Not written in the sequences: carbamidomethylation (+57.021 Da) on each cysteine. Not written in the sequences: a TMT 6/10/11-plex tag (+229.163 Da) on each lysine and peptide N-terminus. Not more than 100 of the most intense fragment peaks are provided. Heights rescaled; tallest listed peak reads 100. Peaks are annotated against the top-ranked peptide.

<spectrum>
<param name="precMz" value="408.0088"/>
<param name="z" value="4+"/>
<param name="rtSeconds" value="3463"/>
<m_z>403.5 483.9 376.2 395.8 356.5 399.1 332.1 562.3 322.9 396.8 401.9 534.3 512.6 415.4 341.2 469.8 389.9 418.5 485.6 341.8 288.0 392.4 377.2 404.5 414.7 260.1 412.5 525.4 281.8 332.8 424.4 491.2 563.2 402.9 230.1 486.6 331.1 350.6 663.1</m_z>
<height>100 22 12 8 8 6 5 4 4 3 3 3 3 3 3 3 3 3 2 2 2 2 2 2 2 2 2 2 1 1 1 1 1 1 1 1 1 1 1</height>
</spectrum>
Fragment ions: 376.2 -> y(1) +K | 562.3 -> y(2) +W | 415.4 -> b(3)++ +KLE | 483.9 -> b(4)++ +H | 534.3 -> b(5)++ +T | 403.5 -> p-H2O++++ | 377.2 -> y(1) isotope | 563.2 -> y(2) isotope
Best match: KLEHTWK
Assignment confidence: high, 90%
Runners-up: none close
Monoisotopic mass: 1628.0018 Da | Error: +2.6 ppm | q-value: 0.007 | Precursor neutral mass: 1628.006 Da | Order not fixed by the main ion series: K1-E3

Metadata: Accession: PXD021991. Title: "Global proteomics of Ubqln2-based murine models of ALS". The study's record names Homo sapiens and Mus musculus. Conditions of this sample: material: hippocampus; tmt channels: Ubqln2 knockout and wild type littermates mixed; method: TMT10-plex SPS-MS3, Orbitrap Fusion; fraction: 6. Enzyme used for proteolysis: trypsin. Frag. method: CID. Low-resolution MS/MS; allow 0.5 m/z on fragment masses.